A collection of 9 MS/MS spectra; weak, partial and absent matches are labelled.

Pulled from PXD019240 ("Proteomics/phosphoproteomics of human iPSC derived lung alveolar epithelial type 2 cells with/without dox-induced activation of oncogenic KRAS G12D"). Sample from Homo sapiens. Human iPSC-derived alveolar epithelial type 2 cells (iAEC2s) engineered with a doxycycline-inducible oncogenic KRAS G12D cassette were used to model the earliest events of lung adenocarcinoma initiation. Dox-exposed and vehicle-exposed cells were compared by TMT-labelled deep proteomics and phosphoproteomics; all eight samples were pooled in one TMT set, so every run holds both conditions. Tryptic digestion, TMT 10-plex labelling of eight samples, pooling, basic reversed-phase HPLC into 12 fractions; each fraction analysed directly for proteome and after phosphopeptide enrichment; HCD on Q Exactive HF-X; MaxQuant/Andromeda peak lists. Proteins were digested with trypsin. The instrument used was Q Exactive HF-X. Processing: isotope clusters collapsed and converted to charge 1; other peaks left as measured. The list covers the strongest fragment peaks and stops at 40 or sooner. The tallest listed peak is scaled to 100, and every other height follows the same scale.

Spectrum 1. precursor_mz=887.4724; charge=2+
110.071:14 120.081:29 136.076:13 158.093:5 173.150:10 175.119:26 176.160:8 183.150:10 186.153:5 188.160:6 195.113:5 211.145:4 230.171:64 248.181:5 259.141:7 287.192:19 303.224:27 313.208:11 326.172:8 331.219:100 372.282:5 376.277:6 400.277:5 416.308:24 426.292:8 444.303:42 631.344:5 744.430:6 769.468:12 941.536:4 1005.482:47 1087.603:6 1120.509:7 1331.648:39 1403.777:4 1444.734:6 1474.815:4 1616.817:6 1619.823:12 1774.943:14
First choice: [+229.1629]-TIPIDGNFFTYTR
Reliability: 99%
Modifications: a TMT 6/10/11-plex tag on the N-terminus
Precursor error: +0.1 ppm
Marked peaks: 120.081 -> F immonium, 136.076 -> Y immonium, 158.093 -> y1-NH3, 175.119 -> y1, 183.150 -> internal IP-CO, 211.145 -> internal IP, 230.171 -> tag ion, 259.141 -> y2-NH3, 303.224 -> a1, 326.172 -> internal PID, 331.219 -> b1, 416.308 -> a2, 426.292 -> b2-H2O, 444.303 -> b2, 769.468 -> b5, 1005.482 -> y8, 1087.603 -> b8, 1120.509 -> y9

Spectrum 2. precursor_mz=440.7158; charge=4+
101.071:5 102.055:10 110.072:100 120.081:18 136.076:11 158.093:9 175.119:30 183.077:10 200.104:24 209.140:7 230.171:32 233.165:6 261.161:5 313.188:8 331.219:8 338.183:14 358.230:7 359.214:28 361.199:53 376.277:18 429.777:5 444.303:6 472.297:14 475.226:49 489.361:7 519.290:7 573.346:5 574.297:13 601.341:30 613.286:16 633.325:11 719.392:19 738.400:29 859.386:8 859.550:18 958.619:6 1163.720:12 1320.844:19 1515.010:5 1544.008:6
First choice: [+229.1629]-EIEHVM[+15.9949]YHDWR
Reliability: 99%
Modifications: a TMT 6/10/11-plex tag on the N-terminus and oxidation on M6
Precursor error: -0.6 ppm
Marked peaks: 102.055 -> E immonium, 110.072 -> H immonium, 136.076 -> Y immonium, 158.093 -> y1-NH3, 175.119 -> y1, 230.171 -> tag ion, 331.219 -> a1, 359.214 -> b1, 361.199 -> y2, 444.303 -> a2, 472.297 -> b2, 573.346 -> a3, 601.341 -> b3, 613.286 -> y4, 738.400 -> b4, 859.386 -> y6-CH4SO

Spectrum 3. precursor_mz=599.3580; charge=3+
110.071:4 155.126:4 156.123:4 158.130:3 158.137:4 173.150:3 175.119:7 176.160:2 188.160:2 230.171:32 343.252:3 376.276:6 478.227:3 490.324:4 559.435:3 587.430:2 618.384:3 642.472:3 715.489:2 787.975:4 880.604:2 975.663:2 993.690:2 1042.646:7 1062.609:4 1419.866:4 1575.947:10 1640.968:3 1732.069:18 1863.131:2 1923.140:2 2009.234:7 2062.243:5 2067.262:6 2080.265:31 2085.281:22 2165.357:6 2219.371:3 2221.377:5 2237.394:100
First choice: [+229.1629]-M[+15.9949]K[+229.1629]PILLQGHER
Reliability: 70%
Marked peaks: 110.071 -> H immonium, 175.119 -> y1, 230.171 -> tag ion, 880.604 -> b4-CH4SO, 993.690 -> b5-CH4SO, 1062.609 -> y9, 1419.866 -> y10

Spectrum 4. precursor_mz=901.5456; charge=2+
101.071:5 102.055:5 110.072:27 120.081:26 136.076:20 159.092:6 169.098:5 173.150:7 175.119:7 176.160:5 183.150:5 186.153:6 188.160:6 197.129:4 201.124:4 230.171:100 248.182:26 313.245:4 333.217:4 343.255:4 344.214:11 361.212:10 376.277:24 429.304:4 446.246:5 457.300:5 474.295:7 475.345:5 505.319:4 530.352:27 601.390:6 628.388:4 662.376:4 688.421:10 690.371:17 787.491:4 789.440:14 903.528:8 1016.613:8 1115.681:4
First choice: [+229.1629]-MLSEVLLVSAPGK[+229.1629]
Reliability: 99%
Modifications: a TMT 6/10/11-plex tag on the N-terminus and a TMT 6/10/11-plex tag on K13
Precursor error: -1.2 ppm
Marked peaks: 102.055 -> E immonium, 230.171 -> tag ion, 333.217 -> a1, 361.212 -> b1, 376.277 -> y1, 474.295 -> b2, 530.352 -> y3, 601.390 -> y4, 662.376 -> a4, 688.421 -> y5, 690.371 -> b4, 787.491 -> y6, 789.440 -> b5

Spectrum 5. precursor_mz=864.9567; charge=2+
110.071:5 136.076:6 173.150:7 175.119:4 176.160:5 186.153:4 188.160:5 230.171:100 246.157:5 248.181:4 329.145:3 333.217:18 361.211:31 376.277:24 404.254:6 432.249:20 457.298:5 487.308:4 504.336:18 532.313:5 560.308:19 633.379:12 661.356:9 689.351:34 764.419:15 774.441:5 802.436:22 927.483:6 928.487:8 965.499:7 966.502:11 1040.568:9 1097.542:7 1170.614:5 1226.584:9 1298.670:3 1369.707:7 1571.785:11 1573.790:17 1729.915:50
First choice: [+229.1629]-MAQELYMEQK[+229.1629]
Reliability: 99%
Modifications: a TMT 6/10/11-plex tag on the N-terminus and a TMT 6/10/11-plex tag on K10
Precursor error: -0.2 ppm
Marked peaks: 136.076 -> Y immonium, 230.171 -> tag ion, 329.145 -> internal AQE, 333.217 -> a1, 361.211 -> b1, 376.277 -> y1, 404.254 -> a2, 432.249 -> b2, 487.308 -> y2-NH3, 504.336 -> y2, 532.313 -> a3, 560.308 -> b3, 633.379 -> y3, 661.356 -> a4, 689.351 -> b4, 764.419 -> y4, 774.441 -> a5, 802.436 -> b5, 927.483 -> y5, 965.499 -> b6, 1040.568 -> y6

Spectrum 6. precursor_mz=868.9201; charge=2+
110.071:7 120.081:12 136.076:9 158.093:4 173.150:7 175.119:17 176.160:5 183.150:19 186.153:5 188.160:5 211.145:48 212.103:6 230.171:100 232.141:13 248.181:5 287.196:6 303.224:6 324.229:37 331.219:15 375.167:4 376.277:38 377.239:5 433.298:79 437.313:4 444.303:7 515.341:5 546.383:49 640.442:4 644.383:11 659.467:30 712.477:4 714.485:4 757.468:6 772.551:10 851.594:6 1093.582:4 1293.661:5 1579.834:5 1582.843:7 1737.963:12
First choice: [+229.1629]-FMYC[+57.0215]TPFTLDGR
Reliability: 90%
Modifications: a TMT 6/10/11-plex tag on the N-terminus and carbamidomethylation on C4
Precursor error: -0.5 ppm
Marked peaks: 120.081 -> F immonium, 136.076 -> Y immonium, 158.093 -> y1-NH3, 175.119 -> y1, 230.171 -> tag ion, 232.141 -> y2, 377.239 -> b1

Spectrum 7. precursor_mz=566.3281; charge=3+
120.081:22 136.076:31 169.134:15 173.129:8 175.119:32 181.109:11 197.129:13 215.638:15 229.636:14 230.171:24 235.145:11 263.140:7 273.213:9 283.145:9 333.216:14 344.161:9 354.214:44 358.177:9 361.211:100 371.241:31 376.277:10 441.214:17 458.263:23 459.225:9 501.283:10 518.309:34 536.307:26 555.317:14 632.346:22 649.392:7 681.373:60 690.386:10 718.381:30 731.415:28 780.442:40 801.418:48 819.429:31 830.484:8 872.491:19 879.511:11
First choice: [+229.1629]-DSSLVVAFIC[+57.0215]K[+229.1629]
Reliability: 90%
Modifications: a TMT 6/10/11-plex tag on the N-terminus, carbamidomethylation on C10 and a TMT 6/10/11-plex tag on K11
Precursor error: -0.6 ppm
Marked peaks: 120.081 -> F immonium, 230.171 -> tag ion, 376.277 -> y1, 536.307 -> y2, 632.346 -> b4, 649.392 -> y3, 731.415 -> b5, 830.484 -> b6

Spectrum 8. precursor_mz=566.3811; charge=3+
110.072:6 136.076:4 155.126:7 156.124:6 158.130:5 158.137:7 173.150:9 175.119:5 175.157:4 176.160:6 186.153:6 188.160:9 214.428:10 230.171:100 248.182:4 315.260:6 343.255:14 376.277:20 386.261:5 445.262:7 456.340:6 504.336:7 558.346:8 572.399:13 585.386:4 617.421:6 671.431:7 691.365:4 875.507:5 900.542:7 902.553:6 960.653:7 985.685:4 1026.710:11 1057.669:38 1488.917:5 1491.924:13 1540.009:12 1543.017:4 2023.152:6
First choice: [+229.1629]-SGAILPK[+229.1629]PVK[+229.1629]
Reliability: 99%
Modifications: a TMT 6/10/11-plex tag on the N-terminus, a TMT 6/10/11-plex tag on K7 and a TMT 6/10/11-plex tag on K10
Precursor error: -0.3 ppm
Marked peaks: 230.171 -> tag ion, 376.277 -> y1, 445.262 -> b3, 558.346 -> b4, 572.399 -> y3, 671.431 -> b5, 1026.710 -> y5

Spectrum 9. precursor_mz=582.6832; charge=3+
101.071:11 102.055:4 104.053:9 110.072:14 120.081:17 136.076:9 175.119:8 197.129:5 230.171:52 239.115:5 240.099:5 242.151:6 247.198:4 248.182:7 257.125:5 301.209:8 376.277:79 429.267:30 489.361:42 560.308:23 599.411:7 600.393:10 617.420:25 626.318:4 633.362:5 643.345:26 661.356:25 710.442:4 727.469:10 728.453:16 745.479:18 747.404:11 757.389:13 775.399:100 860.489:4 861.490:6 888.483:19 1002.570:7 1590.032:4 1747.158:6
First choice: [+229.1629]-AQMTNILQQIK[+229.1629]
Reliability: 99%
Modifications: a TMT 6/10/11-plex tag on the N-terminus and a TMT 6/10/11-plex tag on K11
Precursor error: +0.1 ppm
Marked peaks: 101.071 -> Q immonium, 104.053 -> M immonium, 230.171 -> tag ion, 242.151 -> internal LQ, 257.125 -> internal QQ, 301.209 -> b1, 376.277 -> y1, 429.267 -> b2, 489.361 -> y2, 560.308 -> b3, 599.411 -> y3-H2O, 600.393 -> y3-NH3, 617.420 -> y3, 633.362 -> a4, 643.345 -> b4-H2O, 661.356 -> b4, 727.469 -> y4-H2O, 728.453 -> y4-NH3, 745.479 -> y4, 747.404 -> a5, 757.389 -> b5-H2O, 775.399 -> b5, 860.489 -> a6, 888.483 -> b6